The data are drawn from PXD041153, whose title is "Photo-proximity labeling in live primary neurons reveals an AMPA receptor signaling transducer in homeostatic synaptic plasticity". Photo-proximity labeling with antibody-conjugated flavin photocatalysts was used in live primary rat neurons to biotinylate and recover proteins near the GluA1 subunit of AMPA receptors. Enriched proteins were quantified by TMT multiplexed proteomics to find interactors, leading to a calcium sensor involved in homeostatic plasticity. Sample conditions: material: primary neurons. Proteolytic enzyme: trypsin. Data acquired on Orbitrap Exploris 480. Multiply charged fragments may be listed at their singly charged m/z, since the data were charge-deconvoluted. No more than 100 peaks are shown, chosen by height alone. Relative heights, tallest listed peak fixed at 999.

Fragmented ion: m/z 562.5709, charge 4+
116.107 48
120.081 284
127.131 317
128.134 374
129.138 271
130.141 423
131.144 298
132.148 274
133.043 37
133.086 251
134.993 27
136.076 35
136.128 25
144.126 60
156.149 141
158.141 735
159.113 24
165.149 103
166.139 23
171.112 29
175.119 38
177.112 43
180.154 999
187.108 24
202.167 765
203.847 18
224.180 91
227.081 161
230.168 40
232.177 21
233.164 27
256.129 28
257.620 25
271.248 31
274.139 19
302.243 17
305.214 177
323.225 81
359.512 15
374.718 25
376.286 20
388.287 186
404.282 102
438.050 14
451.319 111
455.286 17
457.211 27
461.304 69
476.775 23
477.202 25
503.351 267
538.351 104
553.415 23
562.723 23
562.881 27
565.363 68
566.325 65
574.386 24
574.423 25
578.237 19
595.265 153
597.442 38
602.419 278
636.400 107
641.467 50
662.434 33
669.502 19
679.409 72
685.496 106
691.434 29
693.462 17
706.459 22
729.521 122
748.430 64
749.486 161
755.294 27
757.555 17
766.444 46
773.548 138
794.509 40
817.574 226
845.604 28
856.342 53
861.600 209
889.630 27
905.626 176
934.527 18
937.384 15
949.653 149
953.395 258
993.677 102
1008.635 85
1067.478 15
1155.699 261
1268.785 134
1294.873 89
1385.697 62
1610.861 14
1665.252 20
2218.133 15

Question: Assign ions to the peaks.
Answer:
immonium F: 120.081
tag reporter: 127.131
tag reporter: 128.134
tag reporter: 129.138
tag reporter: 130.141
tag reporter: 131.144
tag reporter: 132.148
immonium C(cam): 133.043
immonium Y: 136.076
y(1): 175.119
tag ion: 305.214
a(1): 376.286
b(1): 404.282
y(7)^2+: 477.202
b(2): 503.351
a(3): 574.423
y(4)-17: 578.237
y(4): 595.265
b(3): 602.419
internal FIK[+304.2071]: 693.462
b(4): 749.486
y(5): 755.294
y(6): 856.342
y(7): 953.395
b(6): 1294.873
y(8): 1385.697

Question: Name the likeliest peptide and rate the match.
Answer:
  [+304.2071]-VVVFIK[+304.2071]PTC[+57.0215]PYC[+57.0215]R, high, 99%

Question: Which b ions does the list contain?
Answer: b1, b2, b3, b4 and b6.